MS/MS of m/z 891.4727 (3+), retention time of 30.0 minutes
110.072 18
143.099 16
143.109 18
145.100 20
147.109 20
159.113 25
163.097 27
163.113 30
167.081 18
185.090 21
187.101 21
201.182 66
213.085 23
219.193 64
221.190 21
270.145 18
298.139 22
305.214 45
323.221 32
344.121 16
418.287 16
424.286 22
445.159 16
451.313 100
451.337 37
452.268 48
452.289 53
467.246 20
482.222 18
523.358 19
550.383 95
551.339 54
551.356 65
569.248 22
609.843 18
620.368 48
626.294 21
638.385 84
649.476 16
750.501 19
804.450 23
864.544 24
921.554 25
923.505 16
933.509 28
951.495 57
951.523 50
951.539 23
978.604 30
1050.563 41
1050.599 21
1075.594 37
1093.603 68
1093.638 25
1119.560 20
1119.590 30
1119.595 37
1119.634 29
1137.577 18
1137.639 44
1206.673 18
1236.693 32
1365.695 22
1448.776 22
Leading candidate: [iTRAQ8plex]-FVSPSEVSVETLDGGNTVVK[iTRAQ8plex] (0.99)
Modifications: an iTRAQ 8-plex tag on the N-terminus and an iTRAQ 8-plex tag on K20
Molecular formula: C104[13C]14H194N28[15N]2O39
Monoisotopic mass: 2671.4530 Da
Backbone bonds with an ion: 17 of 19
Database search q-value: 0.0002
Measured neutral mass: 2671.396 Da
Interpreted peaks: {"y1": 451.313, "y2": 550.383, "y3": 649.476, "y4": 750.501, "y5": 864.544, "y6": 921.554, "y7": 978.604, "y8": 1093.603, "y9": 1206.673, "b1": 452.289, "b2": 551.356, "b3": 638.385, "b6": 951.495, "b7": 1050.563, "b8": 1137.639, "b9": 1236.693, "b10": 1365.695, "y8-H2O": 1075.594, "b3-H2O": 620.368, "b5-H2O": 804.450, "b6-H2O": 933.509, "b8-H2O": 1119.595, "b11-H2O": 1448.776, "a1": 424.286, "a2": 523.358, "a6": 923.505, "internal SP-H2O": 167.081, "internal SP": 185.090, "internal DGGN": 344.121, "tag ion": 305.214}

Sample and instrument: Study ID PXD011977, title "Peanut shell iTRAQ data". The sample is from Arachis hypogaea. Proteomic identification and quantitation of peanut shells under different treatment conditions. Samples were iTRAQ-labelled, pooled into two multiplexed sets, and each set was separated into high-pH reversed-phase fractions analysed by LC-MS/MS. Digestion: trypsin. Measurements were performed with TripleTOF 5600 as the instrument.